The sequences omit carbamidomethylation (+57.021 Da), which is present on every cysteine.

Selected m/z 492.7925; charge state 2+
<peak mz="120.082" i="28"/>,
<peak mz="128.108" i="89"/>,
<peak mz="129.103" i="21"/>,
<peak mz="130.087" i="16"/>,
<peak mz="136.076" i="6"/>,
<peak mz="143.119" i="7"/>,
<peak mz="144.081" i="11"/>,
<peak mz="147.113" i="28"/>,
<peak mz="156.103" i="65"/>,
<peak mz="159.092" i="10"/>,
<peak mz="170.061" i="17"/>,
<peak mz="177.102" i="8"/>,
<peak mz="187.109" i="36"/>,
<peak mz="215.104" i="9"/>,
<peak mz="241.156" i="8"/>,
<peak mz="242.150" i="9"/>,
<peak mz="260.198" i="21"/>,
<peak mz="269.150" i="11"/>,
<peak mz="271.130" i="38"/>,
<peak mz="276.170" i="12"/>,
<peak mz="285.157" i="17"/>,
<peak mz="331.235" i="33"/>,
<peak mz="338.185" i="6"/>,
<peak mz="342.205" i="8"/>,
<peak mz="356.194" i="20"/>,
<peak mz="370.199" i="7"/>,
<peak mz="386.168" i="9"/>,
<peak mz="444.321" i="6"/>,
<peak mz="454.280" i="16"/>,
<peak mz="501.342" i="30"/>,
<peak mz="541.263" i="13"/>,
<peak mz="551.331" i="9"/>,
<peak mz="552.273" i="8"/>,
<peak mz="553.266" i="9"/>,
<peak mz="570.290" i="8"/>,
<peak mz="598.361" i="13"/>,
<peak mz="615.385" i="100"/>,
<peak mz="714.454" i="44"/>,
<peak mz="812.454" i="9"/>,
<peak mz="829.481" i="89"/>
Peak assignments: 147.11 (y(1)); 260.20 (y(2)); 331.24 (y(3)); 444.32 (y(4)); 501.34 (y(5)); 615.39 (y(6)); 714.45 (y(7)); 829.48 (y(8)); 156.10 (b(1)); 271.13 (b(2)); 370.20 (b(3)); 541.26 (b(5)); 129.10 (y(1)-18); 130.09 (y(1)-17); 598.36 (y(6)-17); 812.45 (y(8)-17); 128.11 (a(1)); 342.21 (a(3)); 187.11 (DV-28 internal); 215.10 (DV internal); 242.15 (GLA internal); 285.16 (NGL internal); 356.19 (NGLA internal); 386.17 (DVNG internal)
Candidates:
1) (ac)-LDVNGLALK 0.99
Mods: acetylation on the N-terminus
Precursor mass error: +5.4 ppm
From protein: Probable methyltransferase-like protein 25 (METTL25, Q8N6Q8)
Location: 233-241
Protein's organism: Homo sapiens
Observed mass: 983.570 Da

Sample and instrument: Species: Homo sapiens. Protein digestion was performed with trypsin. The spectra were recorded with HCD fragmentation.